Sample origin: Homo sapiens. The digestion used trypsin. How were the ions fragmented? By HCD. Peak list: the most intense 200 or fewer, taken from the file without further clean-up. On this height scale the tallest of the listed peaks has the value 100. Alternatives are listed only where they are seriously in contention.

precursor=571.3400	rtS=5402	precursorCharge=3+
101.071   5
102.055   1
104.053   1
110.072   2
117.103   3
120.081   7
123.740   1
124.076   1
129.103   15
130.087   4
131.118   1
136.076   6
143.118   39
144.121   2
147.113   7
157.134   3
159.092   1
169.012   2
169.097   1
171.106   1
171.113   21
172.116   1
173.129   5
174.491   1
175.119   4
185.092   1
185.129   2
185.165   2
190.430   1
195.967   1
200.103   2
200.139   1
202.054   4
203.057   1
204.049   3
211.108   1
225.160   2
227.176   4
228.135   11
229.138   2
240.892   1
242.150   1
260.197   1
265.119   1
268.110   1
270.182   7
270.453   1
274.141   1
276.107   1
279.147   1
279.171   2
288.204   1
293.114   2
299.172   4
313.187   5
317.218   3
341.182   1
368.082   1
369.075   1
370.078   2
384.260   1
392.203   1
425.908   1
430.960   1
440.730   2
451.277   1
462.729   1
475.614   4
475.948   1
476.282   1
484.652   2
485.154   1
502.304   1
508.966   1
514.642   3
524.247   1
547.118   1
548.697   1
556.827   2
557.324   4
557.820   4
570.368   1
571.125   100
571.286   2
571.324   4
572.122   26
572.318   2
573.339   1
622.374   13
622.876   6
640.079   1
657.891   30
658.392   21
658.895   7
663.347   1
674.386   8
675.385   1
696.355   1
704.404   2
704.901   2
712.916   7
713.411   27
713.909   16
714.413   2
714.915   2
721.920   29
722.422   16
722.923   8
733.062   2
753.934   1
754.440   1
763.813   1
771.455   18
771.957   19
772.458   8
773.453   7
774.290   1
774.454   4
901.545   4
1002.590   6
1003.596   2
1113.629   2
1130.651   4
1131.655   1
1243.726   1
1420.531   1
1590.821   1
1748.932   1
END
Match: GLVQALQTKVTQQGLK
Probability correct: 99%
Chemical formula: C75H134N22O23; Precursor mass error: -0.6 ppm; Matched intensity: 60%; Bonds covered: 12 of 15; Source protein: Fatty acid synthase (FASN, P49327); Protein positions: 1143-1158; Organism: Homo sapiens
Annotation: y1 at 147.113; y2 at 260.197; y3 at 317.218; y5 at 573.339; y6 at 674.386; y8 at 901.545; y8^2 at 451.277; y9 at 1002.590; y10 at 1130.651; y11 at 1243.726; y11^2 at 622.374; y12^2 at 657.891; y13^2 at 721.920; y14^2 at 771.455; y14^3 at 514.642; b2 at 171.113; b3 at 270.182; y1-H2O at 129.103; y1-NH3 at 130.087; y10-NH3 at 1113.629; y10-H2O^2 at 556.827; y13-H2O^2 at 712.916; y13-NH3^2 at 713.411; a2 at 143.118; internal AL-CO at 157.134; internal AL at 185.129; internal QA at 200.103; internal VQ-CO at 200.139; internal VQ at 228.135; internal LQ at 242.150; internal VQA at 299.172; internal QAL at 313.187; Imm-Q at 101.071; a2+i at 144.121; b2+i at 172.116; internal VQ+i at 229.138; y11^2+i at 622.876; y12^2+i at 658.392; y12^2+2i at 658.895; y6+i at 675.385; y13-NH3^2+i at 713.909; y13-NH3^2+2i at 714.413; y13-NH3^2+3i at 714.915; y13^2+i at 722.422; y13^2+2i at 722.923; y14^2+i at 771.957; y14^2+2i at 772.458; y9+i at 1003.596; y10+i at 1131.655